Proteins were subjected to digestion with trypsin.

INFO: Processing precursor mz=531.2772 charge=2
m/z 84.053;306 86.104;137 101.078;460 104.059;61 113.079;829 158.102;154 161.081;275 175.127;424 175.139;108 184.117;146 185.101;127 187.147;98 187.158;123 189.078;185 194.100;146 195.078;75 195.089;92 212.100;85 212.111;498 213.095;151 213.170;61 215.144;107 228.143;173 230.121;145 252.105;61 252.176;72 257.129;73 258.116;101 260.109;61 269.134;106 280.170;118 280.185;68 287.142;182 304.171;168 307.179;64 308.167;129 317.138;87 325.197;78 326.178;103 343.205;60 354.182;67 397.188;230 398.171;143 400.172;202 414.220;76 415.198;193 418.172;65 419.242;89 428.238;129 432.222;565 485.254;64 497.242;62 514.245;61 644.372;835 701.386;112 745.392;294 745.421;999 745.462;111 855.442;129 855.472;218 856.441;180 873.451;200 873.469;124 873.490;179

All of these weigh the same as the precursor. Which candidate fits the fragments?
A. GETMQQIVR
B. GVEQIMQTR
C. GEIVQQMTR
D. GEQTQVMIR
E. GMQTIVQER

E - GMQTIVQER. Count the b and y ions that match: 0 for A, 0 for B, 0 for C, 1 for D and 5 for E.

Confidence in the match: 0.99
Explained peaks: 400.17 (b_4-H2O), 415.20 (y_3-NH3), 418.17 (b_4), 428.24 (y_7-H2O^2), 432.22 (y_3), 644.37 (y_5), 745.42 (y_6), 855.47 (y_7-H2O), 856.44 (y_7-NH3), 873.47 (y_7)